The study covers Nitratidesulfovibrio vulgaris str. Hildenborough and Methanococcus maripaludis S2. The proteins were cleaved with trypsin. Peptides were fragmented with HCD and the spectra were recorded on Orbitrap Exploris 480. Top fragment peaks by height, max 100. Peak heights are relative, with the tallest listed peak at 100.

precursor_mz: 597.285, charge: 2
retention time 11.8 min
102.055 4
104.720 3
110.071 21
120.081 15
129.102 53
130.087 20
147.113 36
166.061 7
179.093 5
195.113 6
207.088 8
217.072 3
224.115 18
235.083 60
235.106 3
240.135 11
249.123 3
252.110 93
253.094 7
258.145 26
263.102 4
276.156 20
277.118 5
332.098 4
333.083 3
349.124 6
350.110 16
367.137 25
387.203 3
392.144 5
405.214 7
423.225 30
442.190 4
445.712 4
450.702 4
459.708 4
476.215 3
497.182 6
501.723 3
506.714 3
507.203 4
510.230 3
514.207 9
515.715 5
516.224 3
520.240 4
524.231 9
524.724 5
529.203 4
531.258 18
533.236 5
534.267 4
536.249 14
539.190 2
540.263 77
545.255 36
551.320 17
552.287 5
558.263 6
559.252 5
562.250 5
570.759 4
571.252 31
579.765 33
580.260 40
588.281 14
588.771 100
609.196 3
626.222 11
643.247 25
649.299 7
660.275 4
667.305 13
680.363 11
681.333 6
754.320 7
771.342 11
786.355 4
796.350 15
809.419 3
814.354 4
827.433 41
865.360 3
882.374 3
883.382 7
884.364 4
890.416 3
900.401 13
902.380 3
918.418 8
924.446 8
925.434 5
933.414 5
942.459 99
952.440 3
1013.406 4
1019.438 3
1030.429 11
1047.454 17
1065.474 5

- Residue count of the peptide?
  9 residues.

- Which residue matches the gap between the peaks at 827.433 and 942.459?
  Observed difference: 115.026. Matching residue: aspartate (D). Residue mass: 115.027.

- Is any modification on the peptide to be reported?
  The answer is no.

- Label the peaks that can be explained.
  p-NH3²⁺ (588.771) | y7 (942.459) | b2 (252.110) | y8²⁺ (540.263) | b2-NH3 (235.083) | y1-H2O (129.102) | y6 (827.433) | y1 (147.113) | y3 (423.225) | y2-H2O (258.145) | b3 (367.137) | b5 (643.247) | H immonium (110.071) | y2 (276.156) | y1-NH3 (130.087) | a2 (224.115) | y8-H2O²⁺ (531.258) | y4 (551.320) | b8 (1047.454) | b3-NH3 (350.110) | F immonium (120.081) | p-H2O²⁺ (588.281) | b7-H2O (900.401) | y5 (680.363) | b5-NH3 (626.222) | b6 (771.342) | b8-NH3 (1030.429) | b8²⁺ (524.231) | b4 (514.207) | y7-H2O (924.446) | b7 (918.418) | y3-H2O (405.214) | internal-HD (253.094) | b6-NH3 (754.320) | b4-NH3 (497.182) | b3-H2O (349.124) | internal-FEKF (552.287) | b8-NH3²⁺ (515.715) | y7-NH3 (925.434) | internal-DFE (392.144) | internal-FE (277.118) | b7-H2O²⁺ (450.702) | b7²⁺ (459.708) | internal-DFEK (520.240) | internal-HDFE (529.203) | E immonium (102.055) | internal-DF (263.102) | internal-FE-CO (249.123) | y6-H2O (809.419) | a7 (890.416) | internal-DF-CO (235.106)

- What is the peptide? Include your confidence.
  NHDFEKFEK, very high

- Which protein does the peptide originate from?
  Small ribosomal subunit protein uS8 (rps8, Q6LXD8, Methanococcus maripaludis), residues 83 to 91.

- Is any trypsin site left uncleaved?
  After K6; 1 in total.

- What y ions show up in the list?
  y1, y2, y3, y4, y5, y6, y7 and y8.